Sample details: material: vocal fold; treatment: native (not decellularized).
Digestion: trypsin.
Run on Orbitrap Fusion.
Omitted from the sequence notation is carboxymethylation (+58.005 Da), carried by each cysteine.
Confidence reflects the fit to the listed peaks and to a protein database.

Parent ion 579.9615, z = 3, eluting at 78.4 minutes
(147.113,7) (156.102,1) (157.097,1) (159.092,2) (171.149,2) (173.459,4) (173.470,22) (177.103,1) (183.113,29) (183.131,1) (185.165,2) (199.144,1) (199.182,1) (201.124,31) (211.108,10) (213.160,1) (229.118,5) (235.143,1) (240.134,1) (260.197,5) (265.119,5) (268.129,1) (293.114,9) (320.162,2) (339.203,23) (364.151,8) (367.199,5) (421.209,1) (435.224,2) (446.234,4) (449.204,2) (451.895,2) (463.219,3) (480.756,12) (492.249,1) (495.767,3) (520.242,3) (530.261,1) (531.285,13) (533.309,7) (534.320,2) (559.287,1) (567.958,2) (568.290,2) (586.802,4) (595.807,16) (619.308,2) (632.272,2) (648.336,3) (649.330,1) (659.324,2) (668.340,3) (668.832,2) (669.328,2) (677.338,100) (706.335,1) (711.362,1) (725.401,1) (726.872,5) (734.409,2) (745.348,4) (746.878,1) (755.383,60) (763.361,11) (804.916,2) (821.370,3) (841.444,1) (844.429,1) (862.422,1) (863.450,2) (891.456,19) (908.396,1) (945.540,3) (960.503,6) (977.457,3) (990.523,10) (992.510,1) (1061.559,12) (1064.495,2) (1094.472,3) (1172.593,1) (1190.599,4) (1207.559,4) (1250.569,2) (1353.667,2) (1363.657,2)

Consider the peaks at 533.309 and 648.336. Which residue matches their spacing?
The spacing comes out at 115.027. That corresponds to aspartate (D), residue mass 115.027.

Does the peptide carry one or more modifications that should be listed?
No reportable modification.

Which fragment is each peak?
y1 147.113, int. VG 157.097, W immonium 159.092, a2 201.124, b2-H2O 211.108, b2 229.118, y2 260.197, int. YE-CO 265.119, b3-H2O 268.129, int. YE 293.114, int. GVY 320.162, int. YEA 364.151, b4-H2O 367.199, y7++ 446.234, int. GVYE 449.204, int. VYEA 463.219, y8++ 495.767, b5-H2O 530.261, y9++ 531.285, y4 533.309, y10-H2O++ 586.802, y10++ 595.807, y5 648.336, y11++ 677.338, y12++ 726.872, y6-H2O 745.348, y13++ 755.383, y6 763.361, y14++ 804.916, y7 891.456, y8 990.523, y9 1061.559, y10-H2O 1172.593, y10 1190.599, y11 1353.667

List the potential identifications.
EVGVYEAVKDDSWLK
Est. probability: 0.99